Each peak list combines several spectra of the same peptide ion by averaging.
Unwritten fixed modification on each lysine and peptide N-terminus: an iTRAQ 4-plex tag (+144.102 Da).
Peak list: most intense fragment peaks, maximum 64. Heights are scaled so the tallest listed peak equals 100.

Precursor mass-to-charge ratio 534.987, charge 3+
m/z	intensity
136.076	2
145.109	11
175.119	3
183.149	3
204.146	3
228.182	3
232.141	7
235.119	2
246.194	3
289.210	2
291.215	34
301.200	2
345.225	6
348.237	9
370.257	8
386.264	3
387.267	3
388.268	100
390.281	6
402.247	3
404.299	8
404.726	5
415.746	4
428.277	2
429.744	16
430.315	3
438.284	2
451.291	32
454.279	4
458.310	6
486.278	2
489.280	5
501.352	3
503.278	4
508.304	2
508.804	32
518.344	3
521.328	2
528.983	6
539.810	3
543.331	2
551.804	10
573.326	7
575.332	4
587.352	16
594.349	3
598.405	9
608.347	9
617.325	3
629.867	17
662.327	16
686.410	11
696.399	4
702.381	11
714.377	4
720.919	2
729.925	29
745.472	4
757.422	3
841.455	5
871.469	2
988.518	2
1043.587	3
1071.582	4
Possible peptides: {"SILEDRFPIPK": "almost certain"}
Monoisotopic mass: 1601.9385 Da; Explained intensity: 70%
Interpreted peaks: intact tag = 145.11, a(1) = 204.15, b(1) = 232.14, y(1) = 291.22, b(2) = 345.23, y(2)-H2O = 370.26, y(2) = 388.27, b(6)++ = 429.74, a(3) = 430.32, y(6)++ = 451.29, b(3) = 458.31, y(3) = 501.35, b(7)++ = 503.28, y(7)++ = 508.80, prec-H2O+++ = 528.98, b(8)++ = 551.80, y(8)++ = 573.33, b(4) = 587.35, y(4) = 598.41, b(9)++ = 608.35, y(9)++ = 629.87, y(10)++ = 686.41, b(5) = 702.38, y(5) = 745.47, b(6)-NH3 = 841.46, b(7)-NH3 = 988.52

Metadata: The material is from Plasmodium falciparum. Acquired with HCD fragmentation.